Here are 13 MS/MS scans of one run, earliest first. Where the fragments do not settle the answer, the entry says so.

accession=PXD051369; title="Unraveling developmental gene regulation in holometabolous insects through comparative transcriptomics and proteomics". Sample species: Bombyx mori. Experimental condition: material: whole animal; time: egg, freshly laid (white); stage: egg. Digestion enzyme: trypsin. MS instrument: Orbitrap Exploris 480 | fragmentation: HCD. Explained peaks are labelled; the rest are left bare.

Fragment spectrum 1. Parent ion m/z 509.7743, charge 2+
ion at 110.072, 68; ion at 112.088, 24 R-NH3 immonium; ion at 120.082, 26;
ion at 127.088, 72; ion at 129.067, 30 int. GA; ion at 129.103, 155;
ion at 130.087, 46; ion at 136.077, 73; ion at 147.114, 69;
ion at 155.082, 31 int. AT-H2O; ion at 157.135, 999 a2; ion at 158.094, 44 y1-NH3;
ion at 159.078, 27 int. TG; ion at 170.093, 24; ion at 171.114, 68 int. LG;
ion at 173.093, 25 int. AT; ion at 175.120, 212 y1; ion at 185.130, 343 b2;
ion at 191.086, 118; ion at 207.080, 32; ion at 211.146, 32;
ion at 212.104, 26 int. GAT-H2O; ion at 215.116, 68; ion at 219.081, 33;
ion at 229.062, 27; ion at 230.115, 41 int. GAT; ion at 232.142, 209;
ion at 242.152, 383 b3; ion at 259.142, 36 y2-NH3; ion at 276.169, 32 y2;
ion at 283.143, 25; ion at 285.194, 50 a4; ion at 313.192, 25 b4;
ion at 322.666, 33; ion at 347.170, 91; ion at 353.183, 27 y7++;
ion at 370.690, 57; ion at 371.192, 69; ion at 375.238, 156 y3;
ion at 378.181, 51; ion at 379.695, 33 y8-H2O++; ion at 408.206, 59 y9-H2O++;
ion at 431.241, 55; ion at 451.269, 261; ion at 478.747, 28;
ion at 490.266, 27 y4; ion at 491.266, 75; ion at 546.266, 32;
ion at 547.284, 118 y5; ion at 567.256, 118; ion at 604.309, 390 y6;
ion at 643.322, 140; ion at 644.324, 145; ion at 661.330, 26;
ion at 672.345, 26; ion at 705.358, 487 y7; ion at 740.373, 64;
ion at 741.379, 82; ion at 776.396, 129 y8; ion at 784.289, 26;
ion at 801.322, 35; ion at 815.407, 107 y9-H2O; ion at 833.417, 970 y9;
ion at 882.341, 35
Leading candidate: ALGATGGDVTR as its M+1 isotope (confidence 0.99)
Chemical formula: C41H72N14O16; Residues whose order the peaks leave open: A1-L2

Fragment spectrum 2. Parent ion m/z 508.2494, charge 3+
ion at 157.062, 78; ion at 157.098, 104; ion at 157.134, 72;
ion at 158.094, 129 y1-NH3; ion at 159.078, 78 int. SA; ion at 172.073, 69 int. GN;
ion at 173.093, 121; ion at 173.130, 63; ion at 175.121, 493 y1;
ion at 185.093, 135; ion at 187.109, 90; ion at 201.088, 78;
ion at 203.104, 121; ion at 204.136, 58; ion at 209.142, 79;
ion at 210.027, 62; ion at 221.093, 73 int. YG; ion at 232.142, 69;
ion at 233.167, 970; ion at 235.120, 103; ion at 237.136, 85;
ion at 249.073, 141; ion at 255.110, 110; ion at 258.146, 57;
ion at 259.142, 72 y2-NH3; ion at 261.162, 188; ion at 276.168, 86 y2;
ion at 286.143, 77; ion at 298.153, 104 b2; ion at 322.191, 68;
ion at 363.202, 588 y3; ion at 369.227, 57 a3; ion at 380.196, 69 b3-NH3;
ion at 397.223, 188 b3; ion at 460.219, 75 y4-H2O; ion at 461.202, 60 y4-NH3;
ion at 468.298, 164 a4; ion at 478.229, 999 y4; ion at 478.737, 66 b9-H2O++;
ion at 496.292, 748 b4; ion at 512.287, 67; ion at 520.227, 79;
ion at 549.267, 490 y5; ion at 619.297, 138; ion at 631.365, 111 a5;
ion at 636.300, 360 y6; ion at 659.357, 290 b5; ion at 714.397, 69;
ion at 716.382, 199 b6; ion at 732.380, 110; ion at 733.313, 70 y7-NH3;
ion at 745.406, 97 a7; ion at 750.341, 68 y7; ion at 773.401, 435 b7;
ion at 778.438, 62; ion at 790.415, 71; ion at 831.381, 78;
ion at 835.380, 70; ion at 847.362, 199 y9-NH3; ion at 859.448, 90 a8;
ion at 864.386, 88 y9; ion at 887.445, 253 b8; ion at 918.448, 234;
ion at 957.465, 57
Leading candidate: (+26)-DRVVYGGNSADSTR (confidence 0.85)
Residues whose order the peaks leave open: D1-R2

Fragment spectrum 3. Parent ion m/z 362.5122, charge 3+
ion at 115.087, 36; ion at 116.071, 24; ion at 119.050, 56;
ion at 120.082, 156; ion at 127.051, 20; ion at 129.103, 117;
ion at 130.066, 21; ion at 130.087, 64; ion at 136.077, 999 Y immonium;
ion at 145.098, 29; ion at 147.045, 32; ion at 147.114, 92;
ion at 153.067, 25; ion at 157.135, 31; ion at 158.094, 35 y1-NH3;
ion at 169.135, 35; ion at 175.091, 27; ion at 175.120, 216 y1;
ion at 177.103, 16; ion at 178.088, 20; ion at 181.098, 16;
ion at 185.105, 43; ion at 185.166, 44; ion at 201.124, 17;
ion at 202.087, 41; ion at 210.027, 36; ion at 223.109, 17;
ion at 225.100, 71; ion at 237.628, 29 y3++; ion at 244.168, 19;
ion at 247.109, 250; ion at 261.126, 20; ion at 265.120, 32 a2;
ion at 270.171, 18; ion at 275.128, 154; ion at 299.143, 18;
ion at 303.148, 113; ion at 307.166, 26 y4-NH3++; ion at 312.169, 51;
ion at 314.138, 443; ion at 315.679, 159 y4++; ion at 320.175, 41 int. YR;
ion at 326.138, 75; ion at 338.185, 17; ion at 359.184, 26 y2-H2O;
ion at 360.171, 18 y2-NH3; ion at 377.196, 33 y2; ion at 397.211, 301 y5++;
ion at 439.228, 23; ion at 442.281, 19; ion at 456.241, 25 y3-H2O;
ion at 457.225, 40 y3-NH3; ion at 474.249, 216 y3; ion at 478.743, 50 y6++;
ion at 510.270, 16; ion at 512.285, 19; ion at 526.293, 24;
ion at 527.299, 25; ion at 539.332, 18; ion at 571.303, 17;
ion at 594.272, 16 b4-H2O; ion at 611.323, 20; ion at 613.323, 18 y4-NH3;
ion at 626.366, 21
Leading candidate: EYYRPW(ox)R (confidence 0.75)

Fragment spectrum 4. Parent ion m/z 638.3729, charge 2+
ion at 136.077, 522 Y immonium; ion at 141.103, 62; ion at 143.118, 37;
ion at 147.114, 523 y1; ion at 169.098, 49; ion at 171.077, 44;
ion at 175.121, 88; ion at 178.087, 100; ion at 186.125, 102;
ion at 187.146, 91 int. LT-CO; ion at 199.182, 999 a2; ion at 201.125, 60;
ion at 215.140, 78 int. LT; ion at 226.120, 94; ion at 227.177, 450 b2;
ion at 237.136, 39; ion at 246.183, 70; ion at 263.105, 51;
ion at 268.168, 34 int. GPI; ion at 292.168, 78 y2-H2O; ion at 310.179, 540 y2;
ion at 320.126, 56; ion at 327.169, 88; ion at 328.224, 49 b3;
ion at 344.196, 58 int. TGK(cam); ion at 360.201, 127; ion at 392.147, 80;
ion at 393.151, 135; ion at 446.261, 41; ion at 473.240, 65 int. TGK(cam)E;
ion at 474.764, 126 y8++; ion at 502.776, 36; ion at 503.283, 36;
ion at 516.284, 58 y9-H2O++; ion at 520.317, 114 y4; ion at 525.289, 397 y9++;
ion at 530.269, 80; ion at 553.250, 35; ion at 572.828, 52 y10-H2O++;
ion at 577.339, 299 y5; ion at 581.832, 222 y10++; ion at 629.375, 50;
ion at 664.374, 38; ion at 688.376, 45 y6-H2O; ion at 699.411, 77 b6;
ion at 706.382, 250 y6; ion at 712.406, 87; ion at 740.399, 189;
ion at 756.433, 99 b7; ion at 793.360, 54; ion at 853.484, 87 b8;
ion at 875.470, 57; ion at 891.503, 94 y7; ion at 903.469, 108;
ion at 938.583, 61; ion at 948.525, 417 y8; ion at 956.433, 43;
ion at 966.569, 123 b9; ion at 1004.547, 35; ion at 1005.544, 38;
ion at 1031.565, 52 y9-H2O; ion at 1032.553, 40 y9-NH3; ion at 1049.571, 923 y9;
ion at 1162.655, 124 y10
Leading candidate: ILTGK(cam)EGPIYK (confidence 0.90)
Chemical formula: C59H98N14O17; Residues whose order the peaks leave open: none

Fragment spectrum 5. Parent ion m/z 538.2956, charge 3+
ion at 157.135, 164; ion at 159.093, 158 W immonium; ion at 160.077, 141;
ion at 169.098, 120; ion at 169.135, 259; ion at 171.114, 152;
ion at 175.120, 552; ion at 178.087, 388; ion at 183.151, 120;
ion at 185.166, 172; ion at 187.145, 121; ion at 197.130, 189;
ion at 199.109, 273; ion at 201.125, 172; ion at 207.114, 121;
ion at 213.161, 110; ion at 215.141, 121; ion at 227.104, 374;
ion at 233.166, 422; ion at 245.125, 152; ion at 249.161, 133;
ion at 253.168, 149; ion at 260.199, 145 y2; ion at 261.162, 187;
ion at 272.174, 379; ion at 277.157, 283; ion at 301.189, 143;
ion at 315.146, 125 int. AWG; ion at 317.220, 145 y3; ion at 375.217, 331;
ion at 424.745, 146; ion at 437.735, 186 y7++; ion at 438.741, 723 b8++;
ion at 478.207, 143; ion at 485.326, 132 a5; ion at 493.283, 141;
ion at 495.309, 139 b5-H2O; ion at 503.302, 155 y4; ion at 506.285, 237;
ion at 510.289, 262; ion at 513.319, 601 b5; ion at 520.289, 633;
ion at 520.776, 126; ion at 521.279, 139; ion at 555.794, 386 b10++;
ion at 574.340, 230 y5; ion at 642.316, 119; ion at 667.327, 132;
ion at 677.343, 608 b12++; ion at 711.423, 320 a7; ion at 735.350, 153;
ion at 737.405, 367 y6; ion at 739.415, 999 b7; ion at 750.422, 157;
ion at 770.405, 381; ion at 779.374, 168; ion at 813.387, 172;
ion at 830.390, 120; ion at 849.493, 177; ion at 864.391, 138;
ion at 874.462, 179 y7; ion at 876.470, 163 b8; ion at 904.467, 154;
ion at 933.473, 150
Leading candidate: RVIGSPEHYAWGIK (confidence 0.99)
Chemical formula: C75H113N21O19; Residues whose order the peaks leave open: R1-S5, P6-E7, I13-K14

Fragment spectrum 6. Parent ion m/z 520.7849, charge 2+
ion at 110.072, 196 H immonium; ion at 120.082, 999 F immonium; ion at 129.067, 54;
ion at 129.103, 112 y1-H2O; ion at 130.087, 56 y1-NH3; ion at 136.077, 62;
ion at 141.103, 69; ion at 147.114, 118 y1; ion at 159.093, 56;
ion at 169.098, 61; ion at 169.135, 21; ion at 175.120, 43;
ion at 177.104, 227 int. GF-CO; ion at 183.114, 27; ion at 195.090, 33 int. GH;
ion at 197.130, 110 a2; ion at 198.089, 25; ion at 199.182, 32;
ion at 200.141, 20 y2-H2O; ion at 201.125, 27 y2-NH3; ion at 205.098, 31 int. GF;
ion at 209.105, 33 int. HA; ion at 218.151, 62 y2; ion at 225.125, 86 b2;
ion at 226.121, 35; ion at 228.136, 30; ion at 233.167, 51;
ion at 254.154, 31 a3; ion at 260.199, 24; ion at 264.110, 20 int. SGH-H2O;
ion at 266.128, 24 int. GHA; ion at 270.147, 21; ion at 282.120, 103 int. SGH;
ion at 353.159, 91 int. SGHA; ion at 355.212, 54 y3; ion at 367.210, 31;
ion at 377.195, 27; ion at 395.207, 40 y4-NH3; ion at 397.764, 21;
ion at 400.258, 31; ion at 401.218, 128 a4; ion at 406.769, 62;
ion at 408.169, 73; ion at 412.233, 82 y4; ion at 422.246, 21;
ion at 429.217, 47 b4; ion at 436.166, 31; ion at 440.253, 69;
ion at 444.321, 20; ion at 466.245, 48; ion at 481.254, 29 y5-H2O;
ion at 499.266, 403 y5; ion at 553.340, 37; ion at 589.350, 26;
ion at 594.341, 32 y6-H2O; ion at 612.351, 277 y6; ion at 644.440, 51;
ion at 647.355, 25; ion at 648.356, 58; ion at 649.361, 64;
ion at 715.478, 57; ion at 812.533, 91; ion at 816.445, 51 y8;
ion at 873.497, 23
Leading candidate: (pyro)-ELGFISGHAK (confidence 0.75)

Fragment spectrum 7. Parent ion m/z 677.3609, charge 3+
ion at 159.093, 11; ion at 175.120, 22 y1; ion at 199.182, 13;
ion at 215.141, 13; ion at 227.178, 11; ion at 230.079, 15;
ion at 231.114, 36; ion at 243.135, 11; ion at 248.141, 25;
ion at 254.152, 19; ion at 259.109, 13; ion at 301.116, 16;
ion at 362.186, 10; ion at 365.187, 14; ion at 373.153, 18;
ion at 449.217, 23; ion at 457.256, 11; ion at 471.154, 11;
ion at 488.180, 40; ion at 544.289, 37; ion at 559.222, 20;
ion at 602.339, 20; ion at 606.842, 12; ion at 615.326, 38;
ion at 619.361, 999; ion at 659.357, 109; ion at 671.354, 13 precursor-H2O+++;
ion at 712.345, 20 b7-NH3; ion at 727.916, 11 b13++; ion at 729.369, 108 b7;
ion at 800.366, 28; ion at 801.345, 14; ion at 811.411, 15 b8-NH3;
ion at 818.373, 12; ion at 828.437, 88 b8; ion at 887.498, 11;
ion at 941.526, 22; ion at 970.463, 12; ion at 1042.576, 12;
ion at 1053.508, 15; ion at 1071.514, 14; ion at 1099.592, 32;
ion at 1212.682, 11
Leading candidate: VALSNM(ox)PVKQEKIADNTR (confidence 0.35)

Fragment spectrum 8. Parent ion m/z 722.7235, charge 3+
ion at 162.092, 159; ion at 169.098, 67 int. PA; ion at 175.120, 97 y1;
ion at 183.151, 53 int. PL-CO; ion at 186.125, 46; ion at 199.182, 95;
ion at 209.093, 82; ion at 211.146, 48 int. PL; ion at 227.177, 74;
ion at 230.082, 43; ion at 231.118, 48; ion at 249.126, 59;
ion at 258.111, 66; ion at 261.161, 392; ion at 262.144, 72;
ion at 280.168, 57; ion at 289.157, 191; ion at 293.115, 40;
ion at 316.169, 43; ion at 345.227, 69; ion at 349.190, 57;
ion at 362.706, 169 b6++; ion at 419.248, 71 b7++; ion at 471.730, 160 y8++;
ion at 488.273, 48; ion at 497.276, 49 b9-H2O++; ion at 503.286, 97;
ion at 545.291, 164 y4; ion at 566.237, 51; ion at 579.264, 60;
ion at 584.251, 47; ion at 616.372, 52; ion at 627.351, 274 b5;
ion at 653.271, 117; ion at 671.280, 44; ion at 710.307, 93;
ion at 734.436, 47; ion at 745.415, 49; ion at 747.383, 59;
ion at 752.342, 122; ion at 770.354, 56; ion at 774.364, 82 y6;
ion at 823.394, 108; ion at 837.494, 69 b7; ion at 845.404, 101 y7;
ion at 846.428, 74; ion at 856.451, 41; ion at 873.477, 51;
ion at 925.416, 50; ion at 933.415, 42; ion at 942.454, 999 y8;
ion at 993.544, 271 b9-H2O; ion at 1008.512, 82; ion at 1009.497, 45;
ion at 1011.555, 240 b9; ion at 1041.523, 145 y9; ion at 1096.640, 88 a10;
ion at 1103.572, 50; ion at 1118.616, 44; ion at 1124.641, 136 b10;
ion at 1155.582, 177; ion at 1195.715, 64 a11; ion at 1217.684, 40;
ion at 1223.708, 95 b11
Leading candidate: EREIVPLSSIVPANDC(cam)PIR as its M+1 isotope (confidence 0.99)
Chemical formula: C93H157N27O30S; Residues whose order the peaks leave open: E1-V5, N14-D15, C16-I18

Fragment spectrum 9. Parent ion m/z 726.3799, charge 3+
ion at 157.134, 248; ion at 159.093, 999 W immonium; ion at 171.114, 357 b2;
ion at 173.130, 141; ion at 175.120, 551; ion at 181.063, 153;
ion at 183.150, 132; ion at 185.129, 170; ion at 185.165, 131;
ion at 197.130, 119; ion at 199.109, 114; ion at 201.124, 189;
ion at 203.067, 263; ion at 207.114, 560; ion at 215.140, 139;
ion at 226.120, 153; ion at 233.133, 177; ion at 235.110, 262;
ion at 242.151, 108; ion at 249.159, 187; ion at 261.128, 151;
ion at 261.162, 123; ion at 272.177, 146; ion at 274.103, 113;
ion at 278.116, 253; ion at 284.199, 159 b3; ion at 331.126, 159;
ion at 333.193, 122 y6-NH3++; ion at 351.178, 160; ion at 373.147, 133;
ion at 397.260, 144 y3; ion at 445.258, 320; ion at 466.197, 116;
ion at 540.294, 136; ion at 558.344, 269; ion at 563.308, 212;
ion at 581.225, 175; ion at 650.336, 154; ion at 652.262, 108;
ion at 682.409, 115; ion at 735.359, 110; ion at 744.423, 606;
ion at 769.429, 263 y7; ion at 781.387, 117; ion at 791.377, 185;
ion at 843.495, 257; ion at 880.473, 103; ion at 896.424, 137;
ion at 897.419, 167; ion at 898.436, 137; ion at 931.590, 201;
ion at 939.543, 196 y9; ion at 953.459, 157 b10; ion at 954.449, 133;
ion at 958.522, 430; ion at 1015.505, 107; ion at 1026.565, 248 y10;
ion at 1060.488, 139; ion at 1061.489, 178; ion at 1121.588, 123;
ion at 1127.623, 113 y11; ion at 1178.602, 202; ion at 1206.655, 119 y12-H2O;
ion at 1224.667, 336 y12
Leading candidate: IGLWGSGD(-h2o)GQPTSGLSGLDHLK (confidence 0.25); IGLWGS(-h2o)GDGQPTSGLSGLDHLK (confidence 0.15)

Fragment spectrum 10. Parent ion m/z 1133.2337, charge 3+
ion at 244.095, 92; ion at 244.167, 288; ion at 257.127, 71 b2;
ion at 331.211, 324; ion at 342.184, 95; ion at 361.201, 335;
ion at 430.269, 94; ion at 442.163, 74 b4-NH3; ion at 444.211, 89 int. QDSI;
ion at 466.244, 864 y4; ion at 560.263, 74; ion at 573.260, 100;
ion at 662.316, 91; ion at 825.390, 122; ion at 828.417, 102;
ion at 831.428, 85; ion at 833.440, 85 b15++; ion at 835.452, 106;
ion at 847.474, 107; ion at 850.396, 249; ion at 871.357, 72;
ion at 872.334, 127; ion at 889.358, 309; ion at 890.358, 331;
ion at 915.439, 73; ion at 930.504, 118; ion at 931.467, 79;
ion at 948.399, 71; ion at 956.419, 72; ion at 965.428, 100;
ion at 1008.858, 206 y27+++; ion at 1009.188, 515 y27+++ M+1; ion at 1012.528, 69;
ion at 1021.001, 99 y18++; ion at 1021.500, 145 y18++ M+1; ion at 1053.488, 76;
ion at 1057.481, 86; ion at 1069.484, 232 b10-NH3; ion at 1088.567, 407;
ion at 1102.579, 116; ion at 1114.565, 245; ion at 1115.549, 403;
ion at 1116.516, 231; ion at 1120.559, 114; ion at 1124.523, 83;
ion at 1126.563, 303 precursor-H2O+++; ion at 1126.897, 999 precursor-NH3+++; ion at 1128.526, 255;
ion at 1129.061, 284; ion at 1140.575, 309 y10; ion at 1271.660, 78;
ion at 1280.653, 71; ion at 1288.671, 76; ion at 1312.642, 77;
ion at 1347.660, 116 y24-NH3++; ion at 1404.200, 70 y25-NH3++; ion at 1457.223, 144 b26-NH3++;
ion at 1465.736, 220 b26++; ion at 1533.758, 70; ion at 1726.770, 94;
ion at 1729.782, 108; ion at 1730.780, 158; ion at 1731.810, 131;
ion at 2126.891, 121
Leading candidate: QQDSIIANESLRPGRPTNYDELFGIDGSFR as its M+2 isotope (confidence 0.50); QQDSIIANESLRPGRPTN(deam)YDELFGIDGSFR as its M+1 isotope (confidence 0.10)

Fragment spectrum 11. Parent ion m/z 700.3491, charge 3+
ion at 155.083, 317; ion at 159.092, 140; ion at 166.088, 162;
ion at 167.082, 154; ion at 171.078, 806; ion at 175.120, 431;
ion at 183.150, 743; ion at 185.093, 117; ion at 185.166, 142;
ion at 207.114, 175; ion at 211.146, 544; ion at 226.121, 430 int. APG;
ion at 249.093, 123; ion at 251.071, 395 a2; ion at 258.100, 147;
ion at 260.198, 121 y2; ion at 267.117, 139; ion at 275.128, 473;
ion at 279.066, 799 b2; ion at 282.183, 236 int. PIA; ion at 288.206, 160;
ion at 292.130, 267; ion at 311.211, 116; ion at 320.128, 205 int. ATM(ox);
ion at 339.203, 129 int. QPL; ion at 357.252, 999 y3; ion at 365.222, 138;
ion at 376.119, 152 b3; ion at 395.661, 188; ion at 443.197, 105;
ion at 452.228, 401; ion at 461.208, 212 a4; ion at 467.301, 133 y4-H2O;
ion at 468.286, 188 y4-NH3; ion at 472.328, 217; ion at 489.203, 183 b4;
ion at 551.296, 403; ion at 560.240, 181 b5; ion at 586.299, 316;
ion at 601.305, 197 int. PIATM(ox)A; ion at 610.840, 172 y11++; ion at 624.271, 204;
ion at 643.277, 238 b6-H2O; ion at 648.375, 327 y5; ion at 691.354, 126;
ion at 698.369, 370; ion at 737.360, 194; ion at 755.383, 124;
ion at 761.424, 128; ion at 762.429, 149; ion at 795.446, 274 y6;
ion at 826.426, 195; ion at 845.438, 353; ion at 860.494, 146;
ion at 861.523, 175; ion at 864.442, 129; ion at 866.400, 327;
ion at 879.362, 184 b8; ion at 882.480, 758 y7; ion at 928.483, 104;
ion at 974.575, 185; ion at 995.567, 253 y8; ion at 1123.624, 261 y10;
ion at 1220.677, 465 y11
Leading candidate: DM(diox)PIATM(ox)APGALSFYQPLK (confidence 0.85)
Chemical formula: C94H147N21O29S2; Residues whose order the peaks leave open: D1-M2, T6-A8, G10-A11, Y15-Q16, L18-K19

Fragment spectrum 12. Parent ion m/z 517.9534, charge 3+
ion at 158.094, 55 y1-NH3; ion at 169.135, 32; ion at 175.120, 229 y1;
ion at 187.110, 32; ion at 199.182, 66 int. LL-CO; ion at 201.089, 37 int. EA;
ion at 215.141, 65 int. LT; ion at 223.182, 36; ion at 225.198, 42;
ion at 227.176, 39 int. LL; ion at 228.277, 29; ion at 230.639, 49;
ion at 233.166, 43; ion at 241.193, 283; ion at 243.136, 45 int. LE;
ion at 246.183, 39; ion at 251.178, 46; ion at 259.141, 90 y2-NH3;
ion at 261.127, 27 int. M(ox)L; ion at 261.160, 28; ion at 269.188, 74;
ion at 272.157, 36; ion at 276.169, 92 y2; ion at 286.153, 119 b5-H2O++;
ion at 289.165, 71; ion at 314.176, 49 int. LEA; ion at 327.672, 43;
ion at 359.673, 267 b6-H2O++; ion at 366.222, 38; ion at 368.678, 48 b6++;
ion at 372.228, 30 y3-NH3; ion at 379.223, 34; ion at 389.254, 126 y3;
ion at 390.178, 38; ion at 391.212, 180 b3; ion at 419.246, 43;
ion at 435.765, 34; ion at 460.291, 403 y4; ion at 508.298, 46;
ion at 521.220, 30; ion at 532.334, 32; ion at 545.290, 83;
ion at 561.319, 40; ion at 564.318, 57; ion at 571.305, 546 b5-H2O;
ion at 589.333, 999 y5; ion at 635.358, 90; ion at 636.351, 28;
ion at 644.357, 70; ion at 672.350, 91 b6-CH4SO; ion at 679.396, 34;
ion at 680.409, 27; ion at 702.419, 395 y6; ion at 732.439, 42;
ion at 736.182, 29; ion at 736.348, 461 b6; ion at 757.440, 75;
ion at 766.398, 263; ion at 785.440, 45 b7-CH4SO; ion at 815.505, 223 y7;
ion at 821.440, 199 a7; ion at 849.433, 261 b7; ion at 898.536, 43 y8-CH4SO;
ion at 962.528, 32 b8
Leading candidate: RFSPTM(ox)LLEALTR as its M+1 isotope (confidence 0.98)
Chemical formula: C68H115N19O20S; Residues whose order the peaks leave open: R1-S3, P4-M6

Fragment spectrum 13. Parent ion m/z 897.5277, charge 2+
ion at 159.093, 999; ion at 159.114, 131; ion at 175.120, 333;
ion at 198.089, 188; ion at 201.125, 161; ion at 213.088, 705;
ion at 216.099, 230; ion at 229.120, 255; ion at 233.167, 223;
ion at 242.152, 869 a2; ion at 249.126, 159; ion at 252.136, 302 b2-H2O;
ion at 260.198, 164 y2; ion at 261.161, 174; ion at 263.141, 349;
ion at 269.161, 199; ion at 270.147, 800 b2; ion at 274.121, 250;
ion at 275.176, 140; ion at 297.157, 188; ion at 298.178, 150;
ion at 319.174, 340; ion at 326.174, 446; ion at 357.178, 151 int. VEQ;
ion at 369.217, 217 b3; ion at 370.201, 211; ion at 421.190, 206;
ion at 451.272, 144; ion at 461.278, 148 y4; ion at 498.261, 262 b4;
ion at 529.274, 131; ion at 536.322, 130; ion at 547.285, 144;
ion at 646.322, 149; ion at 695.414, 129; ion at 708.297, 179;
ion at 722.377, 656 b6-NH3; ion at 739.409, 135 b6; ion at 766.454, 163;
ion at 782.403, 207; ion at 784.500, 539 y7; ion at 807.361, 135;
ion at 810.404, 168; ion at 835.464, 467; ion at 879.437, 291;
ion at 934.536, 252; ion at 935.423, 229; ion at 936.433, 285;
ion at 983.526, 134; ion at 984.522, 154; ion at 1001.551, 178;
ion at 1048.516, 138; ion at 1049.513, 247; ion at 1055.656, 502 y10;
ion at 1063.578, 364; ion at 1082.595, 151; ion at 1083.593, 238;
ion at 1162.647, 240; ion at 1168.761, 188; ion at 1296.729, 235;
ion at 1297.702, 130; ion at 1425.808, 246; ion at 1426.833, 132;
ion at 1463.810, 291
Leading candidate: (ac)-NIVEQISALPILSNLK (confidence 0.30)